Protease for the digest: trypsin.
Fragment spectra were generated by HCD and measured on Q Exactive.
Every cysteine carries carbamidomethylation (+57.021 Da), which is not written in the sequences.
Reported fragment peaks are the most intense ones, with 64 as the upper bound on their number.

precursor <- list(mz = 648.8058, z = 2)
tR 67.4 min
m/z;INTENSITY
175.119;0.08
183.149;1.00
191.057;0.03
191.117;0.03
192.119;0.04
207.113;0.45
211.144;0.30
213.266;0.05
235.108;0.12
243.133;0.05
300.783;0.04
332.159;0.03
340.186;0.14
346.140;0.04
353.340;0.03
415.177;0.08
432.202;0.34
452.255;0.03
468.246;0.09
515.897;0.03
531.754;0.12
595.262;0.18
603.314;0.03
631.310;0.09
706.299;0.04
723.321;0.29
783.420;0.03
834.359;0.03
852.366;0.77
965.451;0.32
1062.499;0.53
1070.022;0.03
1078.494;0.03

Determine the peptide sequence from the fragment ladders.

The precursor sits at m/z 648.8058 with charge 2+, so the neutral mass is 1295.597 Da.

y ladder (C-terminus first), start = water + proton (19.018):
y1 175.119: +156.101 = R
y3 432.202: +257.083 = a gap (could be C(+57.02) + P, or E + Q, in either order)
y4 595.262: +163.060 = Y
y5 723.321: +128.059 = Q
y6 852.366: +129.045 = E
y7 965.451: +113.085 = L/I
y8 1062.499: +97.048 = P
Between the last y ion and the whole peptide (MH+): 234.11 = a gap (could be A + Y, or F + S, or H + P, in either order)

b ions read from the N-terminal end; the starting point is a proton (1.007):
b2 235.108: +234.101 = a gap (could be A + Y, or F + S, or H + P, in either order)
b3 332.159: +97.051 = P

Reading, N- to C-terminus: {234.101}PLEQY{257.083}R (unresolved stretches are given as masses). I and L are not distinguished.

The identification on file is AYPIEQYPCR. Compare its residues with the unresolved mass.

234.101: AY, 234.100 by calculation
257.083: PC(cam), 257.083 by calculation
Whole peptide: calculated 1295.597 Da, measured 1295.597.

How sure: almost certain, 99%
What each peak is: 175.119 y(1); 183.149 internal PI-CO; 207.113 a(2); 211.144 internal PI; 235.108 b(2); 243.133 internal IE; 332.159 b(3); 340.186 internal PIE; 415.177 y(3)-NH3; 432.202 y(3); 468.246 internal PIEQ; 531.754 y(8)^2+; 595.262 y(4); 631.310 internal PIEQY; 706.299 y(5)-NH3; 723.321 y(5); 834.359 y(6)-H2O; 852.366 y(6); 965.451 y(7); 1062.499 y(8)